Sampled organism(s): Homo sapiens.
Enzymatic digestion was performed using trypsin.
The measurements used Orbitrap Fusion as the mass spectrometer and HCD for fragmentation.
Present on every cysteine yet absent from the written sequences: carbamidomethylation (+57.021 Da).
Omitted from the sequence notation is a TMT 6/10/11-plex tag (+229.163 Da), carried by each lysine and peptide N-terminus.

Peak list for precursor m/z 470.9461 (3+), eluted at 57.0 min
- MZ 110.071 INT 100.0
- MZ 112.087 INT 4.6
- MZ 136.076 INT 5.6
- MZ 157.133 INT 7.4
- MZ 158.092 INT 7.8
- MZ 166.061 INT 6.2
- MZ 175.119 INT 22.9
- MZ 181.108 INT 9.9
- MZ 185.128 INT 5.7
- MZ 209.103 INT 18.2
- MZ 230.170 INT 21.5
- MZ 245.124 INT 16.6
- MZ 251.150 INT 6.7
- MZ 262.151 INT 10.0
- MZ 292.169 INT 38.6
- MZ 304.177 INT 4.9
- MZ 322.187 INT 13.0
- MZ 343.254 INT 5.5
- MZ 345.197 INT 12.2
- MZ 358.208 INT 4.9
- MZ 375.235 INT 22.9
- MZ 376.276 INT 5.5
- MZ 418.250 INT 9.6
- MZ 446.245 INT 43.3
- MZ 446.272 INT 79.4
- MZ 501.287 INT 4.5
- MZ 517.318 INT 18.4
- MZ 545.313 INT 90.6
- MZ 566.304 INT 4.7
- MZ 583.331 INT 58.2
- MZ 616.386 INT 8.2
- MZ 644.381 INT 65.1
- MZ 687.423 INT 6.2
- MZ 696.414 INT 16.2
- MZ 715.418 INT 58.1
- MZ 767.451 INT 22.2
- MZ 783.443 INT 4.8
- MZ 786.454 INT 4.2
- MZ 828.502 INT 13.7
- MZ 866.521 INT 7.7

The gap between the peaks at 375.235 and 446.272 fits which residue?
Observed 71.037, residue mass 71.037, matched to alanine (A).

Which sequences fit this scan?
DTVVALHALSR
Match confidence: almost certain, 99%
Alternative assignments: none

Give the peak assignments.
- 175.12: y1
- 262.15: y2
- 375.24: y3
- 446.27: y4
- 583.33: y5
- 292.17: y5^2
- 696.41: y6
- 767.45: y7
- 866.52: y8
- 345.20: b1
- 446.25: b2
- 545.31: b3
- 644.38: b4
- 715.42: b5
- 828.50: b6
- 158.09: y1-NH3
- 245.12: y2-NH3
- 358.21: y3-NH3
- 566.30: y5-NH3
- 418.25: a2
- 517.32: a3
- 616.39: a4
- 687.42: a5
- 157.13: internal AL-CO
- 181.11: internal HA-CO
- 185.13: internal AL
- 209.10: internal HA
- 251.15: internal LH
- 322.19: internal ALH
- 110.07: imm(H)
- 112.09: imm(R-NH3)
- 230.17: whole tag

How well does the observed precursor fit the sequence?
Theoretical m/z = 470.9471, thus error = -2.0 ppm.

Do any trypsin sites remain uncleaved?
No, none.

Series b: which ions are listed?
b1, b2, b3, b4, b5 and b6.